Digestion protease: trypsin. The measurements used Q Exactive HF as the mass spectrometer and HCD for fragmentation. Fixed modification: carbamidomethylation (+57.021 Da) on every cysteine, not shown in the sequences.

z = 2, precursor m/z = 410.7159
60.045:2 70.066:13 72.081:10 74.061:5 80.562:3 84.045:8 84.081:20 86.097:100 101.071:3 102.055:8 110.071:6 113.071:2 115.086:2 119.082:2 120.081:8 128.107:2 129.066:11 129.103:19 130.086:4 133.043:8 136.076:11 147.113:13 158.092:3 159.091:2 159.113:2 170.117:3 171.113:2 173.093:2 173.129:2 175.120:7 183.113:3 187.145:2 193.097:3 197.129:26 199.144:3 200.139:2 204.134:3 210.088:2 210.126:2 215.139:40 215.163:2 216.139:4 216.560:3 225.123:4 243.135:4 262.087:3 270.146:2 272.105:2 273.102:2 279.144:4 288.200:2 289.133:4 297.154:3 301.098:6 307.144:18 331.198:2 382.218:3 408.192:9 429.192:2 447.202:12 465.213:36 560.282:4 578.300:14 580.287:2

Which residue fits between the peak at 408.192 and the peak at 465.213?
The peaks are 57.021 apart, matching glycine (G) with residue mass 57.021.

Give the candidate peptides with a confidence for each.
EILGTCK
Probability correct: 0.98

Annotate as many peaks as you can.
74.061 → immonium T
84.045 → immonium E-H2O
84.081 → immonium K-NH3
86.097 → immonium L/I
102.055 → a1
129.103 → y1-H2O
130.086 → y1-NH3
133.043 → immonium C(cam)
147.113 → y1
171.113 → int. LG
215.139 → a2
225.123 → b2-H2O
243.135 → b2
262.087 → int. TC
289.133 → y2-H2O
307.144 → y2
408.192 → y3
447.202 → y4-H2O
465.213 → y4
560.282 → y5-H2O
578.300 → y5

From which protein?
Vinculin (VCL, P18206), residues 320 to 326; the same sequence is also encoded elsewhere (other genes: 1).

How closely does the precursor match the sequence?
By calculation the m/z is 410.7153, which means an error of +1.5 ppm.

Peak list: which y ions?
y1, y2, y3, y4 and y5.

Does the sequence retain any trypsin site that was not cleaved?
No missed sites.